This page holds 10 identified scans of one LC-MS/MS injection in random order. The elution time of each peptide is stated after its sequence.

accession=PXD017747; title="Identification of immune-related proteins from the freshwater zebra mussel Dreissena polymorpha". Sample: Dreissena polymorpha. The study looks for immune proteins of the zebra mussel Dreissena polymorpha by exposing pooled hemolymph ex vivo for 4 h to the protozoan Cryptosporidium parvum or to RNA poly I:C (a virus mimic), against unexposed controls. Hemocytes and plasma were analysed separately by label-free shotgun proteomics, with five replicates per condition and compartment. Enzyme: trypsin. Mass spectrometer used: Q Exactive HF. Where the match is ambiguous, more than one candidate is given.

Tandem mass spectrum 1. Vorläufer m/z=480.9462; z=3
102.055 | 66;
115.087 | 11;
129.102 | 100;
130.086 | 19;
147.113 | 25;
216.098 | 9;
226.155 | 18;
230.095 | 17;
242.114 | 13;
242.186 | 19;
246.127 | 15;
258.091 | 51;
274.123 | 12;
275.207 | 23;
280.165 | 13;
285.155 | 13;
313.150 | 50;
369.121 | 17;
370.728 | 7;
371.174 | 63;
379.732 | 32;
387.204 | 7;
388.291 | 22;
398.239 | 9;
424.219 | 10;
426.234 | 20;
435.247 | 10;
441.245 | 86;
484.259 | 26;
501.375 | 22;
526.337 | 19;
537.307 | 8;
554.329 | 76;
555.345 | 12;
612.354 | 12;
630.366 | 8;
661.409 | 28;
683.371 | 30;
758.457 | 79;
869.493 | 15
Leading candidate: KPSGAIEPC[Carbamidomethyl]ILKK
Certainty: 99%
Competing matches: none
Peak assignments:
147.113,y1+ +K
275.207,y2+ +K
388.291,y3+ +L
501.375,y4+ +I
661.409,y5+ +C[Carbamidomethyl]
758.457,y6+ +P
379.732,y6++
226.155,b2+ +KP
441.245,b5+ +SGA
554.329,b6+ +I
683.371,b7+ +E
129.102,y1-H2O+
130.086,y1-NH3+
869.493,y7-H2O+
435.247,y7-H2O++
424.219,b5-NH3+
537.307,b6-NH3+
526.337,a6+
216.098,int. SGA
230.095,int. PC[Carbamidomethyl]-CO
242.114,int. PSG
242.186,int. LK
246.127,int. C[Carbamidomethyl]I-CO
258.091,int. PC[Carbamidomethyl]
274.123,int. C[Carbamidomethyl]I
313.150,int. PSGA
371.174,int. PC[Carbamidomethyl]I
387.204,int. C[Carbamidomethyl]IL
426.234,int. PSGAI
484.259,int. PC[Carbamidomethyl]IL
612.354,int. PC[Carbamidomethyl]ILK
102.055,imm E
tR = 30.6 min

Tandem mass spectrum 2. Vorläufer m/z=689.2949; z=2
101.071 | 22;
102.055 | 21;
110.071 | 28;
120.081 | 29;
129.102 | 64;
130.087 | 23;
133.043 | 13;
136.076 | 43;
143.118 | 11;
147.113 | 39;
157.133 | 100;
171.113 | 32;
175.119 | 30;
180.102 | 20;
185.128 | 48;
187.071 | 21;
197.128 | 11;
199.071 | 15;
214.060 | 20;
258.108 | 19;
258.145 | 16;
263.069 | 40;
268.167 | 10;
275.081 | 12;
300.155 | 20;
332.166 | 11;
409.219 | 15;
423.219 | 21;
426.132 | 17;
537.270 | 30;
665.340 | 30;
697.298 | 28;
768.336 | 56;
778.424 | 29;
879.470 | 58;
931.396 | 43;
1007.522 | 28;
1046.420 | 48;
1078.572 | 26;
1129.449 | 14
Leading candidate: ALM[Oxidation]DYAC[Carbamidomethyl]NFEK
Certainty: 99%
Competing matches: none
Peak assignments:
147.113,y1+ +K
423.219,y3+ +FE
537.270,y4+ +N
697.298,y5+ +C[Carbamidomethyl]
768.336,y6+ +A
931.396,y7+ +Y
1046.420,y8+ +D
185.128,b2+ +AL
332.166,b3+ +M[Oxidation]
129.102,y1-H2O+
130.087,y1-NH3+
258.145,y2-H2O+
268.167,b3-CH4SO+
157.133,a2+
263.069,int. M[Oxidation]D
275.081,int. C[Carbamidomethyl]N
426.132,int. M[Oxidation]DY
102.055,imm E
120.081,imm F
133.043,imm C(cam)
136.076,imm Y
Another precursor seems to contribute: LGEAQTLQQFSR (2+, m/z 689.36): b2+ 171.113, y1+ 175.119, b3+ 300.155, y3+ 409.219, y5+ 665.340, y6+ 778.424, y7+ 879.470, y8+ 1007.522
tR = 52.5 min

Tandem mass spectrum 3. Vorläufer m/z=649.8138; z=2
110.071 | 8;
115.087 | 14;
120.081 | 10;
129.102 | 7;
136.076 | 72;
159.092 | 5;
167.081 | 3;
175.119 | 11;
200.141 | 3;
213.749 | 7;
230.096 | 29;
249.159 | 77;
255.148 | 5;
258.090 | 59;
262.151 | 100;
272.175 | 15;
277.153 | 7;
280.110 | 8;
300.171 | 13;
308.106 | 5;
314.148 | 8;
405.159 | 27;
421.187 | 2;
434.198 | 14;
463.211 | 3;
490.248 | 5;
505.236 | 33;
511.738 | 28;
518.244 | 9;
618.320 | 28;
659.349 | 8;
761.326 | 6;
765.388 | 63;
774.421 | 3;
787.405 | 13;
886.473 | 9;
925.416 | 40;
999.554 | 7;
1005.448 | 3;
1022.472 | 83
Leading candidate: YIPC[Carbamidomethyl]FLAGDSR
Certainty: 99%
Competing matches: none
Peak assignments:
175.119,y1+ +R
262.151,y2+ +S
434.198,y4+ +GD
505.236,y5+ +A
618.320,y6+ +L
765.388,y7+ +F
925.416,y8+ +C[Carbamidomethyl]
463.211,y8++
1022.472,y9+ +P
511.738,y9++
277.153,b2+ +YI
1005.448,y9-NH3+
249.159,a2+
230.096,int. PC[Carbamidomethyl]-CO
258.090,int. PC[Carbamidomethyl]
280.110,int. C[Carbamidomethyl]F-CO
308.106,int. C[Carbamidomethyl]F
405.159,int. PC[Carbamidomethyl]F
421.187,int. C[Carbamidomethyl]FL
518.244,int. IPC[Carbamidomethyl]F
120.081,imm F
136.076,imm Y
tR = 67.5 min

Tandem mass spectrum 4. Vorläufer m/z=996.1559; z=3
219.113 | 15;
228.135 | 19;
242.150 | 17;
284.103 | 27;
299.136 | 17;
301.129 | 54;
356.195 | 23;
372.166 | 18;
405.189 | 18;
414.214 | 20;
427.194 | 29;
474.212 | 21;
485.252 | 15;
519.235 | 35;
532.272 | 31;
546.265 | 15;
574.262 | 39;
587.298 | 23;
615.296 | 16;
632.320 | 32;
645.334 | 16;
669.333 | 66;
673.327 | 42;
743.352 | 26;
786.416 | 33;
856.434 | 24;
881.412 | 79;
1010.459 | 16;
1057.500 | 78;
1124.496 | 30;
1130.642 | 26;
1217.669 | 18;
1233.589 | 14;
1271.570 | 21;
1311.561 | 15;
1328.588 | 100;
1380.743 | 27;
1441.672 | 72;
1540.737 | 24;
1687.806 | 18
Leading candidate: FAWNIQIPGGSQFVLGFNEPDHGEQAK
Certainty: 99%
Competing matches: none
Peak assignments:
532.272,y5+
669.333,y6+ +H
881.412,y8+ +PD
1010.459,y9+ +E
1124.496,y10+ +N
1271.570,y11+ +F
1328.588,y12+ +G
1441.672,y13+ +L
1540.737,y14+ +V
1687.806,y15+ +F
1057.500,y20++
219.113,b2+ +FA
405.189,b3+ +W
519.235,b4+ +N
632.320,b5+ +I
1311.561,y12-NH3+
615.296,b5-NH3+
743.352,b6-NH3+
856.434,b7-NH3+
228.135,int. NI
242.150,int. IQ
299.136,int. PGGS
301.129,int. WN
356.195,int. NIQ
372.166,int. AWN
414.214,int. WNI
427.194,int. PGGSQ
485.252,int. AWNI
574.262,int. PGGSQF
tR = 83.8 min

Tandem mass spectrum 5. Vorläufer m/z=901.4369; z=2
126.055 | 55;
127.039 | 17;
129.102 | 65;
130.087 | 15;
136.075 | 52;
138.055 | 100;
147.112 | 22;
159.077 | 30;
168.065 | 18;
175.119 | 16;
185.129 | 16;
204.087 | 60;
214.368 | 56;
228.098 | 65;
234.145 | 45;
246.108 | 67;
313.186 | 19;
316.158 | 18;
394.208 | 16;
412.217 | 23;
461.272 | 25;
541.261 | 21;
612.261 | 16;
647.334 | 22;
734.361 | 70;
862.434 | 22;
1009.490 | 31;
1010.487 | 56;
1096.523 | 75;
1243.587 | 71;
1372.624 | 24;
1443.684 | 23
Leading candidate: TGSLAEFSFQSGENISK
Certainty: 99%
Competing matches: none
Peak assignments:
147.112,y1+ +K
234.145,y2+ +S
461.272,y4+ +NI
647.334,y6+ +GE
734.361,y7+ +S
862.434,y8+ +Q
1009.490,y9+ +F
1096.523,y10+ +S
1243.587,y11+ +F
1372.624,y12+ +E
1443.684,y13+ +A
159.077,b2+ +TG
246.108,b3+ +S
129.102,y1-H2O+
130.087,y1-NH3+
228.098,b3-H2O+
412.217,b5-H2O+
541.261,b6-H2O+
185.129,int. LA
tR = 66.0 min

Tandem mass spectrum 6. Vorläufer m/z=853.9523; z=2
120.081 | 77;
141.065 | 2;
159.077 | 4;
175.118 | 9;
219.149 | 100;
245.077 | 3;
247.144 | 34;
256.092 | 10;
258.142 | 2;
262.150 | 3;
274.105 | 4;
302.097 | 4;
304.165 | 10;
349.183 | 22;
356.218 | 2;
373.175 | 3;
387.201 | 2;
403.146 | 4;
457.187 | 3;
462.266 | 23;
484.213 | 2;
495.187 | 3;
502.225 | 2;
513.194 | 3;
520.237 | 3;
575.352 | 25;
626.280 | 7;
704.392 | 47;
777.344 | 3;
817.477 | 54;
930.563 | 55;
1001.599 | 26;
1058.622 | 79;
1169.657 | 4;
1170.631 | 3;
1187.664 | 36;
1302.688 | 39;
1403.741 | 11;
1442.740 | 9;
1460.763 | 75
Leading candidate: FVGTDEGALIEILSSR
Certainty: 99%
Competing matches: none
Peak assignments:
175.118,y1+ +R
262.150,y2+ +S
349.183,y3+ +S
462.266,y4+ +L
575.352,y5+ +I
704.392,y6+ +E
817.477,y7+ +I
930.563,y8+ +L
1001.599,y9+ +A
1058.622,y10+ +G
1187.664,y11+ +E
1302.688,y12+ +D
1403.741,y13+ +T
1460.763,y14+ +G
247.144,b2+ +FV
304.165,b3+ +G
520.237,b5+ +TD
777.344,b8+ +EGA
1169.657,y11-H2O+
1170.631,y11-NH3+
1442.740,y14-H2O+
387.201,b4-H2O+
502.225,b5-H2O+
219.149,a2+
141.065,int. GT-H2O
159.077,int. GT
245.077,int. DE
256.092,int. GTD-H2O
274.105,int. GTD
302.097,int. DEG
356.218,int. LIE
373.175,int. VGTD
403.146,int. GTDE
120.081,imm F
tR = 84.7 min

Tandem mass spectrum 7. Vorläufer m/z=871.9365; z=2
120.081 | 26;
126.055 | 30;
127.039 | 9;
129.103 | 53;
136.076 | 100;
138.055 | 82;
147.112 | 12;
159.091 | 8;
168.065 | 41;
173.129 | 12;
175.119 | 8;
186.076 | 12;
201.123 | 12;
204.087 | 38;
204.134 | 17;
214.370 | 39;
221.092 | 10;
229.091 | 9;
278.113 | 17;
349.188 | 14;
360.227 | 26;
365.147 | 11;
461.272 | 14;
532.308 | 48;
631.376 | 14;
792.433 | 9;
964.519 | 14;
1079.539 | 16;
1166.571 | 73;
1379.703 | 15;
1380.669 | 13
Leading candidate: ISYGGVSDTTMVATGVGK
Certainty: 99%
Competing matches: none
Peak assignments:
147.112,y1+ +K
204.134,y2+ +G
360.227,y4+ +GV
461.272,y5+ +T
532.308,y6+ +A
631.376,y7+ +V
964.519,y10+ +TTM
1079.539,y11+ +D
1166.571,y12+ +S
201.123,b2+ +IS
129.103,y1-H2O+
173.129,a2+
221.092,int. YG
278.113,int. YGG
365.147,int. SYGG
136.076,imm Y
tR = 59.6 min

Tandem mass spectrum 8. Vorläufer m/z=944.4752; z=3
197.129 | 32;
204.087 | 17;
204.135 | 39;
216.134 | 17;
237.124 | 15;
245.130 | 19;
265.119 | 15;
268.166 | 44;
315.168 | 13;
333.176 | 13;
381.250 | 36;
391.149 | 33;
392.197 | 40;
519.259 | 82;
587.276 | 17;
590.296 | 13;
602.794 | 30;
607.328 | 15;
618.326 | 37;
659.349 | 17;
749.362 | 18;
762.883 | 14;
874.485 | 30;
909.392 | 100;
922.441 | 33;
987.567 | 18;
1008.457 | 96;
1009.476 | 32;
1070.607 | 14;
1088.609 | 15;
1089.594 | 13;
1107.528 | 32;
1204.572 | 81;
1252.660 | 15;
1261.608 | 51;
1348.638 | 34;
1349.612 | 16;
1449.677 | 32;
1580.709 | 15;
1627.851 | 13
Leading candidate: SKPFFPGLITYMTSGPVVC[Carbamidomethyl]MVWEGK
Certainty: 99%
Competing matches: none
Peak assignments:
204.135,y2+ +GK
333.176,y3+ +E
519.259,y4+ +W
618.326,y5+ +V
749.362,y6+ +M
909.392,y7+ +C[Carbamidomethyl]
1008.457,y8+ +V
1107.528,y9+ +V
1204.572,y10+ +P
602.794,y10++
1261.608,y11+ +G
1348.638,y12+ +S
1449.677,y13+ +T
1580.709,y14+ +M
216.134,b2+ +SK
607.328,b5+ +PFF
874.485,b8+ +PGL
987.567,b9+ +I
1088.609,b10+ +T
315.168,y3-H2O+
590.296,b5-NH3+
1070.607,b10-H2O+
197.129,int. PV
237.124,int. TY-CO
245.130,int. PF
265.119,int. TY
268.166,int. PGL
381.250,int. PGLI
391.149,int. VC[Carbamidomethyl]M
392.197,int. PFF
tR = 87.8 min

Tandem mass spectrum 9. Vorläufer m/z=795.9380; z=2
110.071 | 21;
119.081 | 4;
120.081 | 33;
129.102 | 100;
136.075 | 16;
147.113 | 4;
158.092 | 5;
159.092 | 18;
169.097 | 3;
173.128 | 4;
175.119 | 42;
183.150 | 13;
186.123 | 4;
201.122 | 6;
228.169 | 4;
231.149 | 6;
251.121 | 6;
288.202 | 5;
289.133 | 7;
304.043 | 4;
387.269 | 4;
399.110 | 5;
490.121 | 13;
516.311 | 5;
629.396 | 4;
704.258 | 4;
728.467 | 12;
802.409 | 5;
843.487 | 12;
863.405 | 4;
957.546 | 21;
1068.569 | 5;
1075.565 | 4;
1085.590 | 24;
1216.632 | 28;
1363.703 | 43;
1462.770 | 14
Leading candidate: KVFMQNDVIEVLR
Certainty: 99%
Competing matches: none
Peak assignments:
175.119,y1+ +R
288.202,y2+ +L
387.269,y3+ +V
516.311,y4+ +E
629.396,y5+ +I
728.467,y6+ +V
843.487,y7+ +D
957.546,y8+ +N
1085.590,y9+ +Q
1216.632,y10+ +M
1363.703,y11+ +F
1462.770,y12+ +V
228.169,b2+ +KV
863.405,b7+
1075.565,b9+ +VI
158.092,y1-NH3+
1068.569,y9-NH3+
120.081,imm F
tR = 65.3 min

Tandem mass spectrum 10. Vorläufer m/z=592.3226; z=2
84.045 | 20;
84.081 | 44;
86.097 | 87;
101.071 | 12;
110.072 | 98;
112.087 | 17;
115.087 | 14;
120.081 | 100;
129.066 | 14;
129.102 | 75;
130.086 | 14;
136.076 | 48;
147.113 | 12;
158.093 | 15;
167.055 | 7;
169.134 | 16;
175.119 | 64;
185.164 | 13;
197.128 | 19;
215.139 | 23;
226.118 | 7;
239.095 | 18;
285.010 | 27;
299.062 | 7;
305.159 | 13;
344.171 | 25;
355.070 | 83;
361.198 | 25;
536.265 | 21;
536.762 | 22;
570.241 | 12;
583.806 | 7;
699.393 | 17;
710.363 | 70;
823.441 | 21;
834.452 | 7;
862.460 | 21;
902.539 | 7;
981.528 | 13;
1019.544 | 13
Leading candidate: FGRLPQYFR
Certainty: 99%
Competing matches: none
Peak assignments:
175.119,y1+ +R
710.363,y5+
823.441,y6+ +L
361.198,b3+ +FGR
699.393,b6+ +LPQ
862.460,b7+ +Y
158.093,y1-NH3+
305.159,y2-NH3+
1019.544,y8-NH3+
344.171,b3-NH3+
583.806,p-NH3++
226.118,int. PQ
84.045,imm Q-NH3
86.097,imm L/I
101.071,imm Q
112.087,imm R-NH3
120.081,imm F
136.076,imm Y
tR = 51.1 min